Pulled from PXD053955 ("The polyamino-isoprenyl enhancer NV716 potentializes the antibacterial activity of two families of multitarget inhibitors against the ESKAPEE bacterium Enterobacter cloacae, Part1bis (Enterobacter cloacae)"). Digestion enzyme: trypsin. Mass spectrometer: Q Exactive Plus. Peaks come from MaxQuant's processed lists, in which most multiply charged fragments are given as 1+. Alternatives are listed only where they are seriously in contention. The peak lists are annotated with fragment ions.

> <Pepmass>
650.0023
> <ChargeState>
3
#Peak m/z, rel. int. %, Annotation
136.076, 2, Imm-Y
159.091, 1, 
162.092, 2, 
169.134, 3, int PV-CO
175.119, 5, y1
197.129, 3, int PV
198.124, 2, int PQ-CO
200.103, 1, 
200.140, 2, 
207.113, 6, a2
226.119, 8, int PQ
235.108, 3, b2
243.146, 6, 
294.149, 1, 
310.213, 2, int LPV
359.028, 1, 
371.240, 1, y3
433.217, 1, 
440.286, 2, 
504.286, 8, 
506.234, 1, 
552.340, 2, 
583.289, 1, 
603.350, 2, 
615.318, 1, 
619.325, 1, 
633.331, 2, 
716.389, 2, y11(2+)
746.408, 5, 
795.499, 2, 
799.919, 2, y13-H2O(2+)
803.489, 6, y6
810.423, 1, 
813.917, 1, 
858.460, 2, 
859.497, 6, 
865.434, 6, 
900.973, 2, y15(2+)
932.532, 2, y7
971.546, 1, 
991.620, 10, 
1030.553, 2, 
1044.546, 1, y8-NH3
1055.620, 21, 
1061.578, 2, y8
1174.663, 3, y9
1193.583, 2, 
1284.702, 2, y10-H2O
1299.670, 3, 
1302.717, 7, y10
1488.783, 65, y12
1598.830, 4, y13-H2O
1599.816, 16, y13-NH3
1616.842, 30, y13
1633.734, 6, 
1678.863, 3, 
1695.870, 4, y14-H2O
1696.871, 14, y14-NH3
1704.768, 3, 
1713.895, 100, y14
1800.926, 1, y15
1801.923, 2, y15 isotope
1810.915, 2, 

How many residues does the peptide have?
16 amino acid residues.

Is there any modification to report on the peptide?
Nope.

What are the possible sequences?
FSPQGEQLEEYRLPVR
Match confidence: almost certain, 99%
Next best: none found

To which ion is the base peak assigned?
mz=1713.895; ion=y14; description=the last 14 residues (PQGEQLEEYRLPVR), charge 1+

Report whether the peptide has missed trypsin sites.
1 missed: after R12.